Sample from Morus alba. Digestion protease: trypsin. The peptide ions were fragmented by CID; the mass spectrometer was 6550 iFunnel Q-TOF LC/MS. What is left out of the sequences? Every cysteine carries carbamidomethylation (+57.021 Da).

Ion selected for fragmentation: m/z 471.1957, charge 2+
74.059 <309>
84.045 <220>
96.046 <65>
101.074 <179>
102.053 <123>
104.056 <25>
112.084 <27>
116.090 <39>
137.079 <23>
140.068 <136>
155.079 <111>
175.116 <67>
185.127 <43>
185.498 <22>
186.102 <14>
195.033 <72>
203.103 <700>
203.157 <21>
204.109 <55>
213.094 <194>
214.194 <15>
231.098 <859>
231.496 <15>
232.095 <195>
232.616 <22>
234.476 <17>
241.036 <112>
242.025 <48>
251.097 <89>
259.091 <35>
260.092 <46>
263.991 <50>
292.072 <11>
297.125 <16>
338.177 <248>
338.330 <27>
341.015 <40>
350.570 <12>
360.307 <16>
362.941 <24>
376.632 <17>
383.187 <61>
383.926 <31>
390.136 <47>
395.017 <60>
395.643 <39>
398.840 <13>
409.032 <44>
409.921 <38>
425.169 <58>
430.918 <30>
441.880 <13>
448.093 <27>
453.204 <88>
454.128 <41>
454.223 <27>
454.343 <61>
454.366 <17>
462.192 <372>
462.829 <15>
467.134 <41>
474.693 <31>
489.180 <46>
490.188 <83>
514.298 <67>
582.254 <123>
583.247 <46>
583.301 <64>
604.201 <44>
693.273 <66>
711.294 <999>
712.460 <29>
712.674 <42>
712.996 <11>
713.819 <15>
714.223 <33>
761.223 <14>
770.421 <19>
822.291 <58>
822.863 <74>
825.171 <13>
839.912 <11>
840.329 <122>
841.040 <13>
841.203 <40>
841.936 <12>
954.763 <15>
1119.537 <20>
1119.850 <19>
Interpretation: SE[+14.0157]EEDYR
Confidence: 0.50
Next best: anything else, 0.50
Identified fragments:
175.12 y1
338.18 y2
453.20 y3
582.25 y4
711.29 y5
231.10 b2
489.18 b4
604.20 b5
693.27 y5-H2O
203.10 a2
462.19 p-H2O++
259.09 internal EE
84.05 imm. E-H2O
102.05 imm. E